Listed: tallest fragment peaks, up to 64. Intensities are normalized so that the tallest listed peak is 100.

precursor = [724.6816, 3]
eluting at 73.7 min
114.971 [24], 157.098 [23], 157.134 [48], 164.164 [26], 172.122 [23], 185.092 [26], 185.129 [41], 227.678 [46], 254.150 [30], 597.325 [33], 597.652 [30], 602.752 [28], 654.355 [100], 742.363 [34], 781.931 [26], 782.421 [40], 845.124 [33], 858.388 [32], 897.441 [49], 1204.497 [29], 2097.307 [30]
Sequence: ALEVEEALLC(+57.02)M(+15.99)DGAGPPDLR, 90%
Chemical formula: C91H150N24O33S2
Theoretical neutral mass: 2171.0239 Da
Cleavages seen: 7 of 19
Protein's organism: Homo sapiens
Measured neutral mass: 2171.023 Da
Residues whose order the peaks leave open: A1-L2, E3-A7, C10-M11, G13-A14, P16-R20
Marked peaks: 157.13 -> a2 | 185.13 -> b2 | 597.33 -> y5 | 602.75 -> y11++ | 654.36 -> y6 | 742.36 -> b7 | 782.42 -> y8 | 897.44 -> y9 | 1204.50 -> y11

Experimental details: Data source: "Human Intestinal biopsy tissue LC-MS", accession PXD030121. Sample from Homo sapiens. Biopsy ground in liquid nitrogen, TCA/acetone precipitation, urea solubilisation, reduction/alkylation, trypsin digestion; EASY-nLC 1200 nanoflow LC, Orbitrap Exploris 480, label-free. Sample conditions: material: colon biopsy tissue; clinical group: severe ulcerative colitis; treatment: none (no infliximab history). The proteins were cleaved with trypsin. Instrument = Orbitrap Exploris 480; fragmentation = HCD.